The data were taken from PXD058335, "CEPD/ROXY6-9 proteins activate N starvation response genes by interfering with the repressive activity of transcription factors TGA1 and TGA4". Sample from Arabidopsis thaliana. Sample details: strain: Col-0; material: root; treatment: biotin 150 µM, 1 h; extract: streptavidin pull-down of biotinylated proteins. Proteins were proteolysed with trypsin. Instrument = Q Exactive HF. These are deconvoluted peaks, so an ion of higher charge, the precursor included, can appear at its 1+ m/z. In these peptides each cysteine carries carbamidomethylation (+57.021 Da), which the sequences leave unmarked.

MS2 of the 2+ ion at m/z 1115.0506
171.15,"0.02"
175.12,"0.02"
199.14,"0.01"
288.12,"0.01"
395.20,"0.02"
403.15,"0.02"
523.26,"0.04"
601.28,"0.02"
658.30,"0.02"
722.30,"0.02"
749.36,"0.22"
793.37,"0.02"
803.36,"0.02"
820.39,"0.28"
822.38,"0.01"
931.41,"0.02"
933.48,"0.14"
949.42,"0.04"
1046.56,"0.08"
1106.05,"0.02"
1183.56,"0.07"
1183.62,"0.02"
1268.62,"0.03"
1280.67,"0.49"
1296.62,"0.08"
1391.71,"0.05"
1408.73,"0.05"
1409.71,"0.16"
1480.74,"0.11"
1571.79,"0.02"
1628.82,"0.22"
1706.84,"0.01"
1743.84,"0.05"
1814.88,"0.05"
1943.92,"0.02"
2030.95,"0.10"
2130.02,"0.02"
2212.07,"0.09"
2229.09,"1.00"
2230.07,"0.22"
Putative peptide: VVSEADGYQPHLIAPEQGYR (confidence 99%)
PTMs: none
Elemental formula: C99H149N27O32
Calculated mass: 2228.0862 Da
Share of listed intensity explained: 89%
From protein: Phragmoplastin DRP1C (DRP1C, Q8LF21)
Residues: 390-409
Protein's organism: Arabidopsis thaliana
Observed mass: 2228.087 Da
Residues the ladder does not order: P15-E16, G18-Y19
Ions assigned:
precursor: 2229.09
y(11): 1280.67
y(7): 820.39
y(6): 749.36
y(14): 1628.82
b(13): 1409.71
y(8): 933.48
b(14): 1480.74
y(18): 2030.95
y(9): 1046.56
b(12): 1296.62
y(12): 1408.73
b(13)-18: 1391.71
y(16): 1814.88
y(15): 1743.84
y(4): 523.26
b(9): 949.42
a(12): 1268.62
precursor-18(2+): 1106.05
b(8)-18: 803.36
y(13): 1571.79
b(6): 601.28
y(17): 1943.92
y(19): 2130.02
y(1): 175.12
internal-SEAD: 403.15
b(7): 658.30
y(3): 395.20
b(9)-18: 931.41
y(10): 1183.62
a(2): 171.15
b(2): 199.14
internal-SEA: 288.12
b(16): 1706.84